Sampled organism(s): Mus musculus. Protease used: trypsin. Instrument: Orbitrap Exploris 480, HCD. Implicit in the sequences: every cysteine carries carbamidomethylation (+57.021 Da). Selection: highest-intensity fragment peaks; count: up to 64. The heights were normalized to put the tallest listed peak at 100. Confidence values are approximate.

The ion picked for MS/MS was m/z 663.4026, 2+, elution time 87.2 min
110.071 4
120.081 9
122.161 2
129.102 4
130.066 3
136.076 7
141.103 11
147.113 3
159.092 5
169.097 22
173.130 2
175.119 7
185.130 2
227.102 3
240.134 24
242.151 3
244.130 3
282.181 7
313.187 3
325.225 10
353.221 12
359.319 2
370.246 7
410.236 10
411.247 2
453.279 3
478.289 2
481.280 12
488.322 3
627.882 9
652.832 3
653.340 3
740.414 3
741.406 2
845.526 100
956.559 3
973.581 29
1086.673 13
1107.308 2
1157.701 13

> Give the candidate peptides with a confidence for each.
APALQPLFSLIR (99%)

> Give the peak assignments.
175.119 is y1+, 488.322 is y4+, 845.526 is y7+, 973.581 is y8+, 1086.673 is y9+, 1157.701 is y10+, 627.882 is y11++, 169.097 is b2+, 240.134 is b3+, 353.221 is b4+, 481.280 is b5+, 956.559 is y8-NH3+, 478.289 is y8-H2O++, 141.103 is a2+, 325.225 is a4+, 453.279 is a5+, 185.130 is int(AL), 242.151 is int(LQ), 282.181 is int(PAL), 313.187 is int(ALQ), 120.081 is immonium F

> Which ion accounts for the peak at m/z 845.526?
The peak at m/z 845.526 belongs to y7+, i.e. the last 7 residues (PLFSLIR), charge 1+.

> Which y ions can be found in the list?
y1, y4, y7, y8, y9, y10 and y11.

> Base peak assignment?
The m/z 845.526 peak is y7+, meaning the last 7 residues (PLFSLIR), charge 1+.

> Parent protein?
Consortin (Cnst, Q8CBC4), residues 159 to 170.